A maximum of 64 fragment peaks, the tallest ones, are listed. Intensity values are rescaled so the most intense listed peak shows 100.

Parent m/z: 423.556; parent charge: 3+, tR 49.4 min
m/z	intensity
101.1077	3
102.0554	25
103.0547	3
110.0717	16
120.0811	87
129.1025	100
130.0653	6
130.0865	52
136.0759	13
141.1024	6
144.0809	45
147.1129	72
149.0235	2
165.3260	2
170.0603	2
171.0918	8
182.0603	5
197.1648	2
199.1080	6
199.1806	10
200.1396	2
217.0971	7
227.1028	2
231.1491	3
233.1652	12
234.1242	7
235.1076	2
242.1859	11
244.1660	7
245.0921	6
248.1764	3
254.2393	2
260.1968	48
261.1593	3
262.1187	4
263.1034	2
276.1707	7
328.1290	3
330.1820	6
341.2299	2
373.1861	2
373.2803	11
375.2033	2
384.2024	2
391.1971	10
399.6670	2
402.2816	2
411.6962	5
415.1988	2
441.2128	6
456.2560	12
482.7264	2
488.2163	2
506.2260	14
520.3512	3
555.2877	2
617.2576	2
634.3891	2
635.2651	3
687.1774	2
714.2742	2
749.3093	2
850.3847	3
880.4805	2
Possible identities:
1. KFDDENFILK, 99%
Modifications: none; Elemental formula: C59H89N13O18; Calculated monoisotopic mass: 1267.6449 Da; Cleavages seen: 8 of 9; Organism: Mus musculus; Observed mass: 1267.646 Da
Matched peaks:
- a_1, 101.11
- immonium E, 102.06
- immonium F, 120.08
- y_1-H2O, 129.10
- y_1-NH3, 130.09
- y_1, 147.11
- int. FI-CO, 233.17
- int. NF-CO, 234.12
- int. FD-CO, 235.11
- y_2-H2O, 242.19
- a_2, 248.18
- y_2, 260.20
- int. FI, 261.16
- int. NF, 262.12
- int. FD, 263.10
- b_2, 276.17
- b_3-H2O, 373.19
- y_3, 373.28
- int. NFI, 375.20
- b_3, 391.20
- b_4-H2O, 488.22
- b_4, 506.23
- y_4, 520.35
- b_5-H2O, 617.26
- y_5, 634.39
- b_5, 635.27
- b_6, 749.31

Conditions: Species: Mus musculus. Recorded for this sample: fraction: SAX fraction pH 3. Peptides were produced with trypsin as the protease. Fragmentation = HCD.